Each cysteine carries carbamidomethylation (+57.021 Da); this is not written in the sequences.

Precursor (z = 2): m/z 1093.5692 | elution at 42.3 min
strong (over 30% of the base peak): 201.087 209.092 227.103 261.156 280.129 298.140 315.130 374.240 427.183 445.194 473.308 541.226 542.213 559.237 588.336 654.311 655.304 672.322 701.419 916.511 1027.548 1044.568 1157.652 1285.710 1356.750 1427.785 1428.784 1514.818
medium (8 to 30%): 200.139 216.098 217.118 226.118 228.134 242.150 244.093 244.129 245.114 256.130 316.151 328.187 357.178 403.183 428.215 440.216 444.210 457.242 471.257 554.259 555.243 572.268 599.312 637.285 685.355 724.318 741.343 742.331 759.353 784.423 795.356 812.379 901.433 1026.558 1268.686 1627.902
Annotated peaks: 1514.818 = y14, 559.237 = b5, 672.322 = b6, 654.311 = b6-H2O, 374.240 = y3, 1356.750 = y12, 588.336 = y5, 261.156 = y2, 445.194 = b4, 315.130 = internal AEN, 1157.652 = y10, 227.103 = b2-H2O, 916.511 = y8, 1044.568 = y9, 541.226 = b5-H2O, 298.140 = b3-H2O, 473.308 = y4, 427.183 = b4-H2O, 701.419 = y6, 1285.710 = y11, 1027.548 = y9-NH3, 201.087 = internal AE, 1428.784 = y13 isotope, 542.213 = b5-NH3, 1427.785 = y13, 1268.686 = y11-NH3, 812.379 = b8-H2O, 244.093 = internal EN, 216.098 = internal QS, 200.139 = internal NI-CO, 328.187 = internal IDV, 357.178 = internal ENI, 244.129 = y2-NH3, 741.343 = b7-H2O, 228.134 = internal NI, 245.114 = b2, 316.151 = b3, 457.242 = internal QIQS, 242.150 = internal QI, 901.433 = b9, 742.331 = b7-NH3, 444.210 = internal ENIS, 759.353 = b7, 1026.558 = y9-H2O, 428.215 = internal AENI, 217.118 = a2, 1627.902 = y15
Top candidate: [Acetyl]-TTAENISAAQIQSQIDVLNK
Estimated confidence: tentative

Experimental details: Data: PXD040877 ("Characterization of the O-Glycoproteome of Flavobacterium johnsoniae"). The sample material stems from Flavobacterium johnsoniae UW101. Recorded for this sample: strain: UW101; extract: SDS-PAGE gel bands, trypsin digest. Proteins were subjected to digestion with trypsin. Acquired on Orbitrap Fusion Lumos.